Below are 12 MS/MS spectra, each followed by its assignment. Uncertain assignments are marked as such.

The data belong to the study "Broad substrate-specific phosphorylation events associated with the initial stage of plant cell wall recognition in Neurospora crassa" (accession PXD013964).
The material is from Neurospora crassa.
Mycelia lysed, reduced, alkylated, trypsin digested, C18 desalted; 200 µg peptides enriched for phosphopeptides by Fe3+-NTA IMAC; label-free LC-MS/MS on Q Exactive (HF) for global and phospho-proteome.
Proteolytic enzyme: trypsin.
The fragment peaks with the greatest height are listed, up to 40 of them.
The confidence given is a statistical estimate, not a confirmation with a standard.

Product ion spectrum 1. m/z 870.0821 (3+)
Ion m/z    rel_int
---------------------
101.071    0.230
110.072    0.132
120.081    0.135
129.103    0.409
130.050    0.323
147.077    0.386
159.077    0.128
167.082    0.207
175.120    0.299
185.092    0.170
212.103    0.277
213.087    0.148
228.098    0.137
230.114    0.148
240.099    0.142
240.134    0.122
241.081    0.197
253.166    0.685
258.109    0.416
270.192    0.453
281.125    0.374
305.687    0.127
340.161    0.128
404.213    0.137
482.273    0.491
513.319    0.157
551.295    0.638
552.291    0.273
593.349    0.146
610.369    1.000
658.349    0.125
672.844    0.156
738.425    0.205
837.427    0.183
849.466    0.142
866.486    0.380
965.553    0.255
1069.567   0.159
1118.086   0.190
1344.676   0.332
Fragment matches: 147.077 y1, 404.213 y3, 1344.676 y12, 672.844 y12²⁺, 270.192 b2, 482.273 b4, 130.050 y1-NH3, 258.109 y2-H2O, 253.166 b2-NH3, 175.120 b3-H2O²⁺, 551.295 b5-H3PO4, 1118.086 b21-H3PO4²⁺, 837.427 precursor-H3PO4³⁺, 167.082 internal PS-H2O, 185.092 internal PS, 212.103 internal TQ-H2O, 213.087 internal PD, 230.114 internal TQ, 101.071 Q immonium
Peptide matches: {"IRPDS[Phospho]PSTTQTPSSTRPVSEKEQ": 0.70, "IRPDSPSTTQT[Phospho]PSSTRPVSEKEQ": 0.10, "something else": 0.20}
Localization is not certain.

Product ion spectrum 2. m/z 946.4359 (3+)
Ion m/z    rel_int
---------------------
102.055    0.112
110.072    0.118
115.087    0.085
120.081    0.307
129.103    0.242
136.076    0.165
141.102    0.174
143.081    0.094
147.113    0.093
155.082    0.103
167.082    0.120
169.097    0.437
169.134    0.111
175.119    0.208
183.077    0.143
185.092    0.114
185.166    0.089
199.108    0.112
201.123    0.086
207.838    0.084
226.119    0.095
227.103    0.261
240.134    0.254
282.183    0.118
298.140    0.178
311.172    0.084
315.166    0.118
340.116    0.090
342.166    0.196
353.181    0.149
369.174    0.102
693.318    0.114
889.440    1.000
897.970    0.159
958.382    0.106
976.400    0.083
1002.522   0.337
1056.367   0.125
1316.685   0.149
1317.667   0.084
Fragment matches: 175.119 y1, 693.318 y6, 889.440 y8, 1002.522 y9, 1316.685 y12, 1056.367 b10, 958.382 b10-H3PO4, 240.134 internal AAP, 282.183 internal PAI, 315.166 internal ISN, 353.181 internal APSP, 102.055 E immonium, 110.072 H immonium
Peptide matches: {"RGS[Phospho]HATS[Phospho]GAAPSPAISNILPVTSESNR": 0.15, "RGS[Phospho]HATSGAAPS[Phospho]PAISNILPVTSESNR": 0.10, "RGS[Phospho]HAT[Phospho]SGAAPSPAISNILPVTSESNR": 0.10, "RGSHATS[Phospho]GAAPS[Phospho]PAISNILPVTSESNR": 0.10, "something else": 0.55}
Localization is not certain.

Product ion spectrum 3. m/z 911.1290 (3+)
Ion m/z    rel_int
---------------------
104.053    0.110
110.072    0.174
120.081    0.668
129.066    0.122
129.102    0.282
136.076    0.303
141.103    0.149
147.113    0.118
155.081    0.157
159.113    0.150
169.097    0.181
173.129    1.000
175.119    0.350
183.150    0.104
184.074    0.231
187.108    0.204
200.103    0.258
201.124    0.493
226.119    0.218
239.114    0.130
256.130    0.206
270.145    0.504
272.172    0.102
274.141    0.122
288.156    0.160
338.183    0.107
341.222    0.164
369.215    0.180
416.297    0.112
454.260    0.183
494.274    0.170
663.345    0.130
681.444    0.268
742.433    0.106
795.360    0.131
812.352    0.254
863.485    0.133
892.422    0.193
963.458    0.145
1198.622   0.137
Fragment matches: 147.113 y1, 416.297 y3, 1198.622 y12, 201.124 b2, 288.156 b3, 129.102 y1-H2O, 270.145 b3-H2O, 369.215 b4-H2O, 173.129 a2, 256.130 internal SPA, 274.141 internal SVS
Peptide matches: {"SISVSPALSGLGS[Phospho]PSLGPTSNGPGDRLK": 0.35, "SISVSPALSGLGSPS[Phospho]LGPTSNGPGDRLK": 0.15, "SISVSPALS[Phospho]GLGSPSLGPTSNGPGDRLK": 0.05, "something else": 0.45}
Localization is not certain.

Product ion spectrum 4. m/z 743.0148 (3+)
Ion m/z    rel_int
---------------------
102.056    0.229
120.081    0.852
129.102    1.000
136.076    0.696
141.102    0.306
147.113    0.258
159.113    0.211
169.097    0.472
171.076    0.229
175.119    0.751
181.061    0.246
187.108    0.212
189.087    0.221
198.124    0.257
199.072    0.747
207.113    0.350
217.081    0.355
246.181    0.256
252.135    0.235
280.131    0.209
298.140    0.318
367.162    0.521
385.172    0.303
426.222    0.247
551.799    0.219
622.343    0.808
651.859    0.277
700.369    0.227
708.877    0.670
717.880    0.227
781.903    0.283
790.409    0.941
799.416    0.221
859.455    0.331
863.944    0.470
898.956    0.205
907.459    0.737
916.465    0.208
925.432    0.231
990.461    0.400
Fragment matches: 175.119 y1, 426.222 y4, 622.343 y6, 217.081 b2, 859.455 y9-H3PO4, 551.799 y11-H3PO4²⁺, 651.859 y13-H3PO4²⁺, 708.877 y14-H3PO4²⁺, 790.409 y15-H3PO4²⁺, 863.944 y16-H3PO4²⁺, 907.459 y17-H3PO4²⁺, 199.072 b2-H2O, 298.140 b3-H2O, 385.172 b4-H2O, 102.056 a1, 189.087 a2, 141.102 internal PA-CO, 159.113 internal SV-CO, 169.097 internal PA, 187.108 internal SV, 120.081 F immonium, 136.076 Y immonium
Peptide matches: {"ESVSFYNTVSRPAS[Phospho]PVGGHR": 0.98}
Bond coverage: 4 of 19
Organism: Neurospora crassa

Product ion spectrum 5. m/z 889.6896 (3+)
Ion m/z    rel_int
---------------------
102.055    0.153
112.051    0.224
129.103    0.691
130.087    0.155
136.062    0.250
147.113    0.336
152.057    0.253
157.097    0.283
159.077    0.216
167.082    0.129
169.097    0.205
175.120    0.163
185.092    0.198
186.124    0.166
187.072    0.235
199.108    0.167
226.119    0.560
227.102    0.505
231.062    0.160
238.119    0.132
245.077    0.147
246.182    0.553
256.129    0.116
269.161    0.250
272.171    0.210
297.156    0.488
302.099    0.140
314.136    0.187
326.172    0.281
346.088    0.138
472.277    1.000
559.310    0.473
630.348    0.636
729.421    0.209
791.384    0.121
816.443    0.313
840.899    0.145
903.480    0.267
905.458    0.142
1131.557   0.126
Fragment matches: 147.113 y1, 246.182 y2, 472.277 y4, 559.310 y5, 630.348 y6, 729.421 y7, 816.443 y8, 903.480 y9, 157.097 b2, 130.087 y1-NH3, 226.119 b3-H3PO4, 297.156 b4-H3PO4, 129.103 a2, 159.077 internal TG, 167.082 internal PS-H2O, 169.097 internal AP, 185.092 internal PS, 187.072 internal DA, 199.108 internal PE-CO, 227.102 internal PE, 231.062 internal DD, 238.119 internal APS-H2O, 245.077 internal DE, 256.129 internal APS, 302.099 internal DAD, 314.136 internal SPE, 326.172 internal PEV, 346.088 internal DDD, 102.055 E immonium
Peptide matches: {"GVS[Phospho]APSS[Phospho]TTGVDADDDESSVASPEVK": 0.20, "GVS[Phospho]APS[Phospho]STTGVDADDDESSVASPEVK": 0.15, "GVS[Phospho]APSST[Phospho]TGVDADDDESSVASPEVK": 0.15, "GVS[Phospho]APSSTT[Phospho]GVDADDDESSVASPEVK": 0.10, "something else": 0.40}
Localization is not certain.

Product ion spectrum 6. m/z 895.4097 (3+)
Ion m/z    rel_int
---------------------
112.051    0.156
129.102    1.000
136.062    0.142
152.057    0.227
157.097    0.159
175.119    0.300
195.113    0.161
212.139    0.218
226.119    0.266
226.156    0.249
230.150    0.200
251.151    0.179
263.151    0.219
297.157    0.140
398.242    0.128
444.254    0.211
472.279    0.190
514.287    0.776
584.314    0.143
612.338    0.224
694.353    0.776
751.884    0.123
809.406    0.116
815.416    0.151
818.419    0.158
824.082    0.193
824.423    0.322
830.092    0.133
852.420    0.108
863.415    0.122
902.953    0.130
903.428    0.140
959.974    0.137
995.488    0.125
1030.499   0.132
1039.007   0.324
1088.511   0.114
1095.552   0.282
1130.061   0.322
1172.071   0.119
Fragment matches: 175.119 y1, 444.254 y4, 514.287 y10²⁺, 230.150 b2, 584.314 y12-H3PO4²⁺, 751.884 y15-H3PO4²⁺, 852.420 y17-H3PO4²⁺, 902.953 y18-H3PO4²⁺, 959.974 y19-H3PO4²⁺, 995.488 y20-H3PO4²⁺, 1039.007 y21-H3PO4²⁺, 1095.552 y22-H3PO4²⁺, 212.139 b2-H2O
Peptide matches: {"KTS[Phospho]ISANTSNFSTAS[Phospho]PATASRPATR": 0.85, "KT[Phospho]SISANTSNFSTAS[Phospho]PATASRPATR": 0.05}
Localization is not certain.
Bond coverage: 4 of 24
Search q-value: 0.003
Organism: Neurospora crassa

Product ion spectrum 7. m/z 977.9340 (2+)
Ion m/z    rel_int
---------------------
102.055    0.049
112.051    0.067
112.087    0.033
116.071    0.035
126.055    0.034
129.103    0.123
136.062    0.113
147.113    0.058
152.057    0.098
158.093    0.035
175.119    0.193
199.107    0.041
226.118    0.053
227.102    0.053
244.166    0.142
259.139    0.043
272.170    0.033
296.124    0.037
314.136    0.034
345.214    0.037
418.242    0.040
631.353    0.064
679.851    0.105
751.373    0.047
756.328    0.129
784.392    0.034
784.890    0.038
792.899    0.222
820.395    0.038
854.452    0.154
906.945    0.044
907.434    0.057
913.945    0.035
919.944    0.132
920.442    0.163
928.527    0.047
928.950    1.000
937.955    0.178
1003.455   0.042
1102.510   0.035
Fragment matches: 175.119 y1, 418.242 y4, 631.353 y7, 1003.455 b8, 158.093 y1-NH3, 259.139 y2-NH3, 854.452 y10-H3PO4, 679.851 y14-H3PO4²⁺, 792.899 y16-H3PO4²⁺, 116.071 a1, 928.950 precursor-H3PO4²⁺, 199.107 internal EP-CO, 227.102 internal EP, 296.124 internal PES-H2O, 314.136 internal PES, 102.055 E immonium, 112.087 R-NH3 immonium
Peptide matches: {"[Acetyl]-TEPESFNRPGS[Phospho]AAAAATR": 0.90}
Bond coverage: 4 of 17
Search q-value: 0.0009
Organism: Neurospora crassa

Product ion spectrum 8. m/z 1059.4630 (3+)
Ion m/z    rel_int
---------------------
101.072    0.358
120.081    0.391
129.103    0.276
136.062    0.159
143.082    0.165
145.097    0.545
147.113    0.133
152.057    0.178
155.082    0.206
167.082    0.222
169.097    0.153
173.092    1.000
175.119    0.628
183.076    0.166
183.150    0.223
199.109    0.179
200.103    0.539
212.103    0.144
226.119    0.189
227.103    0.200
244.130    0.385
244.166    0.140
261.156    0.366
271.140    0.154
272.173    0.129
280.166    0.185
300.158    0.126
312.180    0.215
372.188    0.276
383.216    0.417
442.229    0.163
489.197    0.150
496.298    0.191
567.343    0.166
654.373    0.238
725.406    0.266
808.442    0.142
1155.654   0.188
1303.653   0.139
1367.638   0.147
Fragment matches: 175.119 y1, 312.180 y2, 383.216 y3, 496.298 y4, 567.343 y5, 654.373 y6, 725.406 y7, 1367.638 y13, 173.092 b2, 244.130 b3, 372.188 b4, 808.442 y8-CH4SO, 155.082 b2-H2O, 226.119 b3-H2O, 145.097 a2, 143.082 internal AA, 200.103 internal AQ, 271.140 internal AAQ, 101.072 Q immonium, 120.081 F immonium
Peptide matches: {"TAAQFSVS[Phospho]PSTFQS[Phospho]PISSSSFM[Oxidation]ASALAHR": 0.40, "TAAQFS[Phospho]VSPSTFQS[Phospho]PISSSSFM[Oxidation]ASALAHR": 0.15, "TAAQFS[Phospho]VS[Phospho]PSTFQSPISSSSFM[Oxidation]ASALAHR": 0.05, "TAAQFSVSPS[Phospho]TFQS[Phospho]PISSSSFM[Oxidation]ASALAHR": 0.05, "something else": 0.35}
Localization is not certain.

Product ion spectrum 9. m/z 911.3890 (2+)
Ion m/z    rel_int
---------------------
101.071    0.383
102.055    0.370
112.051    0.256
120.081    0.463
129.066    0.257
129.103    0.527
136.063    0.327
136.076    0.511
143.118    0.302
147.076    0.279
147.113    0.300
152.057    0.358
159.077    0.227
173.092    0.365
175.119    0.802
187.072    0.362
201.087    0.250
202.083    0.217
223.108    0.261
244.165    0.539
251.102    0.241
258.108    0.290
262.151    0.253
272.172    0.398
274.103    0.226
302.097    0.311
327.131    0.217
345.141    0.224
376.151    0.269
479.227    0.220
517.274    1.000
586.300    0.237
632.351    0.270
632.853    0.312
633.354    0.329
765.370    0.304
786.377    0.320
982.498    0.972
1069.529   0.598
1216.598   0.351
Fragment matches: 175.119 y1, 262.151 y2, 517.274 y5, 129.066 b2, 258.108 b3, 345.141 b4, 586.300 y6-H3PO4, 786.377 y8-H3PO4, 982.498 y10-H3PO4, 1069.529 y11-H3PO4, 1216.598 y12-H3PO4, 327.131 b4-H2O, 101.071 a2, 159.077 internal AS, 173.092 internal AE-CO, 187.072 internal GE, 201.087 internal AE, 223.108 internal SY-CO, 251.102 internal SY, 274.103 internal GES, 102.055 E immonium, 120.081 F immonium, 136.076 Y immonium
Peptide matches: {"AGESYFSPVAES[Phospho]PASSR": 0.99}
Bond coverage: 6 of 16
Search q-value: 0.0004
Organism: Neurospora crassa

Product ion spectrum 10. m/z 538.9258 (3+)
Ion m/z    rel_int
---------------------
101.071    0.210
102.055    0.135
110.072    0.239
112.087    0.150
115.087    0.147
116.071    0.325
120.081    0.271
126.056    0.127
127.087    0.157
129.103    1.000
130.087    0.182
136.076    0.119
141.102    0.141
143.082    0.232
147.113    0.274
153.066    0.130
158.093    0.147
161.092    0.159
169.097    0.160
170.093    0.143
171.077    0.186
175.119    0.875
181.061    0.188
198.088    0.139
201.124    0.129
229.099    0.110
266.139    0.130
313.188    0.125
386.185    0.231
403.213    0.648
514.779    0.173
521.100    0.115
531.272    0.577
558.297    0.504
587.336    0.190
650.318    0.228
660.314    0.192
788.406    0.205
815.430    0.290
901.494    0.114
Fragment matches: 175.119 y1, 531.272 y5, 266.139 y5²⁺, 660.314 y6, 788.406 y7, 901.494 y8, 158.093 y1-NH3, 171.077 b2-H3PO4, 102.055 E immonium, 112.087 R-NH3 immonium
Peptide matches: {"S[Phospho]TSSASLLKEPAGMR": 0.40, "ST[Phospho]SSASLLKEPAGMR": 0.25, "STSS[Phospho]ASLLKEPAGMR": 0.10, "STS[Phospho]SASLLKEPAGMR": 0.10, "something else": 0.15}
Localization is not certain.
Organism: Neurospora crassa

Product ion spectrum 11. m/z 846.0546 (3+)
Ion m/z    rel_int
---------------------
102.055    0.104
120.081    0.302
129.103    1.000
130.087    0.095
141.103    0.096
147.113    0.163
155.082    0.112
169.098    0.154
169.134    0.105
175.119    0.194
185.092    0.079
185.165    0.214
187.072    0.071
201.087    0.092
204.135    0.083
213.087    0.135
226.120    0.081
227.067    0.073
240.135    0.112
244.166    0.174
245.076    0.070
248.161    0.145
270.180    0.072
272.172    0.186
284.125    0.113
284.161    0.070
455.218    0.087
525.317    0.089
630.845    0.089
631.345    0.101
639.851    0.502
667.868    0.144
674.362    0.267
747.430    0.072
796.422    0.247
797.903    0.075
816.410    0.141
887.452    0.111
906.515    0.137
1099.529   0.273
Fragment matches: 175.119 y1, 272.172 y2, 525.317 y5, 906.515 y9, 667.868 y13²⁺, 887.452 y18-NH3²⁺, 120.081 F immonium
Peptide matches: {"TS[Phospho]AATM[Oxidation]SSNPGTPPFSPGLNPGVPR": 0.15, "TSAATM[Oxidation]SSNPGT[Phospho]PPFSPGLNPGVPR": 0.15, "S[Phospho]DTENKPVEEVKPDAPAAAEETK isolated at M+1": 0.10, "TSAAT[Phospho]M[Oxidation]SSNPGTPPFSPGLNPGVPR": 0.05, "something else": 0.55}

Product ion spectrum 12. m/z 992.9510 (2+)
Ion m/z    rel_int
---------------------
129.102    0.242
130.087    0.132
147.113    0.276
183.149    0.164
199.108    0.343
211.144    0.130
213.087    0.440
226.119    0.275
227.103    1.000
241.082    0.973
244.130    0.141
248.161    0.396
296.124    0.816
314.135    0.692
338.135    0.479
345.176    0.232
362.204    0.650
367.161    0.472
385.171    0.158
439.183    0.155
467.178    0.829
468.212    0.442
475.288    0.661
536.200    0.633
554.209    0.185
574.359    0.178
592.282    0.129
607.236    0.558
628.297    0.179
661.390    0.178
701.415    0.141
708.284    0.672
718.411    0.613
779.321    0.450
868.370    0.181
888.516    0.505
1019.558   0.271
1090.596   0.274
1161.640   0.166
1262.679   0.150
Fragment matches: 147.113 y1, 248.161 y2, 362.204 y3, 475.288 y4, 574.359 y5, 661.390 y6, 718.411 y7, 888.516 y9, 1019.558 y10, 1090.596 y11, 1161.640 y12, 1262.679 y13, 129.102 y1-H2O, 130.087 y1-NH3, 345.176 y3-NH3, 241.082 b2-H3PO4, 338.135 b3-H3PO4, 467.178 b4-H3PO4, 554.209 b5-H3PO4, 868.370 b9-H3PO4, 199.108 internal EP-CO, 226.119 internal ATA-H2O, 227.103 internal EP, 244.130 internal ATA, 296.124 internal PES-H2O, 314.135 internal PES, 385.171 internal PESA
Peptide matches: {"[Acetyl]-S[Phospho]EPESATAAMGIGSVLNTK": 0.98}
Bond coverage: 12 of 18
Organism: Neurospora crassa